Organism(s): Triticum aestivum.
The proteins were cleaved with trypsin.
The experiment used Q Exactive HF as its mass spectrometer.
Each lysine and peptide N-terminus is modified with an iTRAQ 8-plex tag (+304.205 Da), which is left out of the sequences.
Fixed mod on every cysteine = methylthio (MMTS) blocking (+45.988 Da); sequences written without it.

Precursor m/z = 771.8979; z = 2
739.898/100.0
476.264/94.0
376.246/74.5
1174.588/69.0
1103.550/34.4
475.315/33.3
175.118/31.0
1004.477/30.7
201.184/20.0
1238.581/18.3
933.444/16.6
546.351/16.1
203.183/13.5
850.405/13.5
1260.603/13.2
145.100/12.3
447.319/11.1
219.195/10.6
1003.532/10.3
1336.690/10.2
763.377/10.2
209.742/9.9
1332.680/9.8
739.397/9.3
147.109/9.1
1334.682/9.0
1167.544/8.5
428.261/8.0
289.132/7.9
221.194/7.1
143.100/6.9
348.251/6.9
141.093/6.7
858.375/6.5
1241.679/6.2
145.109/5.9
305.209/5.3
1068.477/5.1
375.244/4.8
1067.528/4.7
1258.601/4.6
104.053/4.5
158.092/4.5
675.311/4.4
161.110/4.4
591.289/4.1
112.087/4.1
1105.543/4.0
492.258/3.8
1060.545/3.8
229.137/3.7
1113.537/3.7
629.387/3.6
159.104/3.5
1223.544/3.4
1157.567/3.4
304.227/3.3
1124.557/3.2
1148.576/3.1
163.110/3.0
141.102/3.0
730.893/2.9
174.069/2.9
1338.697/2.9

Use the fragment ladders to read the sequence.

The precursor's neutral mass is 1541.781 Da, given m/z 771.8979 and charge 2+.

y ions, from the C-terminus, starting at water plus a proton (19.018):
y1 175.118: +156.100 = R
y 476.264: +301.146 = a gap of unknown composition
y 591.289: +115.025 = D
y 763.377: +172.088 = a gap consistent with A + T
y 850.405: +87.028 = S
y 1068.477: +218.072 = a gap consistent with A + M(+15.99), or M + S
y 1167.544: +99.067 = V
MH+ - last y ion: 375.24 = A with the terminal +304.21

From the N-terminus, the b series, with one proton (1.007) as its origin:
b1 376.246: +375.239 = A with the terminal +304.21
b2 475.315: +99.069 = V
b3 546.351: +71.036 = A
b 1067.528: +521.177 = a gap of unknown composition
b 1124.557: +57.029 = G
Spacing between the final b ion and MH+ minus water: 400.22 = a gap of unknown composition

Joining the ladders at b 546.351 and y 850.405: 147.04 = M(+15.99)
Joining the ladders at b 1124.557 and y 175.118: 244.12 = a gap consistent with F + P, or L/I + M

These singly charged ions give only part of the sequence: AVAM[Oxidation]S[172.088]DG[244.12]R.

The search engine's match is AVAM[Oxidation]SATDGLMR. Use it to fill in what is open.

- AT: calculated 172.085, observed 172.088
- LM: calculated 244.125, observed 244.12
Calculated mass 1541.785 Da; observed 1541.781 Da.

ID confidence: high
Labelled peaks:
175.118: y1 +R
476.264: y4 +GLM
591.289: y5 +D
763.377: y7 +AT
850.405: y8 +S
1068.477: y10 +AM[Oxidation]
1167.544: y11 +V
376.246: b1 +A
475.315: b2 +V
546.351: b3 +A
1067.528: b8
1124.557: b9 +G
158.092: y1-NH3
289.132: y2-NH3
675.311: y6-NH3
933.444: y9-CH4SO
1004.477: y10-CH4SO
1103.550: y11-CH4SO
629.387: b4-CH4SO
1003.532: b8-CH4SO
348.251: a1
447.319: a2
739.898: precursor-CH4SO²⁺
104.053: immonium M
112.087: immonium R-NH3
305.209: tag ion